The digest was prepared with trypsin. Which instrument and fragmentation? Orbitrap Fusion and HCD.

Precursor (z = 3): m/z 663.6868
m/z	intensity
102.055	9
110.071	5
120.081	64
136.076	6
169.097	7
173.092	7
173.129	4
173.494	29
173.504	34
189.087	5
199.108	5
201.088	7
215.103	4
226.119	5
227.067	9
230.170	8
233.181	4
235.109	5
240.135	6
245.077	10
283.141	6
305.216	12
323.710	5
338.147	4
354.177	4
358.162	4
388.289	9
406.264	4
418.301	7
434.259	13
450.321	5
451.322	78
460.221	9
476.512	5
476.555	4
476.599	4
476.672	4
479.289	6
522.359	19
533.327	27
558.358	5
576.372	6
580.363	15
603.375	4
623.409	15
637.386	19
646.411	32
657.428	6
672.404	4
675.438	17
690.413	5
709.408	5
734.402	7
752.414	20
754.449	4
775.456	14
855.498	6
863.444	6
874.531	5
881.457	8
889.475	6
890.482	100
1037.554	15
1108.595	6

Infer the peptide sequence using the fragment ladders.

The precursor at m/z 663.6868 with charge 3+ has a neutral mass of 1988.039 Da.

y-ion ladder, read starting at the C-terminus, from H2O plus a proton (19.018):
y1 451.322: +432.304 = K(+304.21)
y2 580.363: +129.041 = E
y3 637.386: +57.023 = G
y4 752.414: +115.028 = D
y5 881.457: +129.043 = E
The gap from the last y ion to the whole peptide (MH+) is 1107.59, which corresponds to an unread stretch

Reading from the N-terminal end, the b series starts at a proton (1.007):
b1 434.259: +433.252 = E with the terminal +304.21
b2 533.327: +99.068 = V
b3 646.411: +113.084 = L/I
b4 775.456: +129.045 = E
b5 890.482: +115.026 = D
b6 1037.554: +147.072 = F
b7 1108.595: +71.041 = A

Match: (+304.21)-EVLEDFAEDGEK(+304.21), calculated mass 1988.024 Da. The steps do not tell L from I, so the letters chosen there are not shown by the ladders.

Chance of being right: 0.90
Explained peaks:
102.055: immonium E
120.081: immonium F
173.092: int. AE-28
201.088: int. AE
227.067: int. ED-18
245.077: int. ED
305.216: whole tag
358.162: int. LED
406.264: a1
434.259: b1
451.322: y1
533.327: b2
580.363: y2
637.386: y3
646.411: b3
734.402: y4-18
752.414: y4
775.456: b4
863.444: y5-18
881.457: y5
890.482: b5
1037.554: b6
1108.595: b7